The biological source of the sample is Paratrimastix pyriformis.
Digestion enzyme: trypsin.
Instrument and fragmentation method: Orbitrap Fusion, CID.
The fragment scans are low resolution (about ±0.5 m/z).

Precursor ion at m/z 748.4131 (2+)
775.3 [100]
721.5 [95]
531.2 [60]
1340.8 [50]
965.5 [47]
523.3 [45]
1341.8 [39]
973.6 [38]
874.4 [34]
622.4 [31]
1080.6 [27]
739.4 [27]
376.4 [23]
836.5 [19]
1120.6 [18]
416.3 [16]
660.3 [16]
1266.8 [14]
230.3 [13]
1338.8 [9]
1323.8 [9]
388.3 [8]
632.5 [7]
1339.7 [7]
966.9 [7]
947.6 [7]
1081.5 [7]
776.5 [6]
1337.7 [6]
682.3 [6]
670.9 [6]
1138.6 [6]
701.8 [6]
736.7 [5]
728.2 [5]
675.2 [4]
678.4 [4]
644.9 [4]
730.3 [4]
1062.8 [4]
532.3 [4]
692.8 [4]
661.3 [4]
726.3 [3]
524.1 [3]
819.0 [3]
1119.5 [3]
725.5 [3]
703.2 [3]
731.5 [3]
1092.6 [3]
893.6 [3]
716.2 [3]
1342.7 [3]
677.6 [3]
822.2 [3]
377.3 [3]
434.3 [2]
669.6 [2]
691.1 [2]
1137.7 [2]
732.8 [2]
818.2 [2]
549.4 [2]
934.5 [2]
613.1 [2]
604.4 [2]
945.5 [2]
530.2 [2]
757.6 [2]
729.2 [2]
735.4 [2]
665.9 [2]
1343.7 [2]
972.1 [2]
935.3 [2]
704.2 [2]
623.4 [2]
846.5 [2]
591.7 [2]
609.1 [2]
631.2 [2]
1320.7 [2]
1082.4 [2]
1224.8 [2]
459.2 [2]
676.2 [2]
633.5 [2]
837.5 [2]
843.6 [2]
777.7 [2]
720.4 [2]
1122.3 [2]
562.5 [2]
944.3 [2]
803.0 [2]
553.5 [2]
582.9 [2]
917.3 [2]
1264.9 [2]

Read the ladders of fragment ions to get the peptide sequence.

The 2+ precursor at m/z 748.4131 corresponds to a neutral mass of 1494.812 Da.

y ladder, starting at 19.018 for water plus a proton, read from the C-terminus:
y1 376.4: +357.4 = K(+229.16)
y2 523.3: +146.9 = F
y3 622.4: +99.1 = V
y4 721.5: +99.1 = V
y5 836.5: +115.0 = D
y6 965.5: +129.0 = E
y7 1080.6: +115.1 = D
Delta (MH+ - last y): 415.2 = W with the terminal +229.16

With a proton (1.007) as the starting point, the b ladder from the N-terminus reads:
b1 416.3: +415.3 = W with the terminal +229.16
b2 531.2: +114.9 = D
b3 660.3: +129.1 = E
b4 775.3: +115.0 = D
b5 874.4: +99.1 = V
b6 973.6: +99.2 = V
b7 1120.6: +147.0 = F
Between the last b ion and the whole peptide (MH+ - H2O): 357.2 = K(+229.16)

The match is the peptide (tmt)-WDEDVVFK(tmt). Its calculated mass is 1494.812 Da.

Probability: 0.99
Annotation: 376.4 -> y1; 523.3 -> y2; 622.4 -> y3; 721.5 -> y4; 836.5 -> y5; 965.5 -> y6; 1080.6 -> y7; 416.3 -> b1; 531.2 -> b2; 660.3 -> b3; 775.3 -> b4; 874.4 -> b5; 973.6 -> b6; 1120.6 -> b7; 604.4 -> y3-H2O; 947.6 -> y6-H2O; 388.3 -> a1; 945.5 -> a6; 739.4 -> p-H2O++; 377.3 -> y1 isotope; 524.1 -> y2 isotope; 532.3 -> b2 isotope; 623.4 -> y3 isotope; 661.3 -> b3 isotope; 776.5 -> b4 isotope; 837.5 -> y5 isotope; 1081.5 -> y7 isotope